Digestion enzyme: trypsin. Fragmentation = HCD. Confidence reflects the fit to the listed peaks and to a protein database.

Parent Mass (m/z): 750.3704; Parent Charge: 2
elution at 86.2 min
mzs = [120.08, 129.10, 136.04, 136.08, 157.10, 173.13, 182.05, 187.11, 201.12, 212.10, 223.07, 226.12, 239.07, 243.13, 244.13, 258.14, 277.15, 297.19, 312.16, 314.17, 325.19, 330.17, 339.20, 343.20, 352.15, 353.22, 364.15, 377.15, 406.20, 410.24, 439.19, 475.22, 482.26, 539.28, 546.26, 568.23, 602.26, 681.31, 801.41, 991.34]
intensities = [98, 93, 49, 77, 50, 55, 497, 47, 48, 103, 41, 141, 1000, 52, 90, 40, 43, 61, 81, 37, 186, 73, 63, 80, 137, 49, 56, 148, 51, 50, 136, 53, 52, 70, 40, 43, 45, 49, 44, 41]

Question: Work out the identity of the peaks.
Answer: y1 +M(+31.99) (182.05) | y2 +G (239.07) | y3 +L (352.15) | y4 +S (439.19) | y5 +E (568.23) | y6 +L (681.31) | b2 +GV (157.10) | b3 +S (244.13) | b4 +V (343.20) | b3-18 (226.12) | b4-18 (325.19) | b8-18 (801.41) | a2 (129.10) | int SL-28 (173.13) | int VS (187.11) | int SL (201.12) | int LE (243.13) | int SLG (258.14) | int YL (277.15) | int LES-18 (312.16) | int IAE (314.17) | int LES (330.17) | int AEY (364.15) | int EYL (406.20) | Y immonium (136.08)

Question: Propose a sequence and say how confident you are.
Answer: GVSVIAEYLESLGM(+31.99) (confidence 90%)

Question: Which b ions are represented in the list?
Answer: b2, b3 and b4.

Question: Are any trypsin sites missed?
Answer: No site was missed.

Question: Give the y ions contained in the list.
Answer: y1, y2, y3, y4, y5 and y6.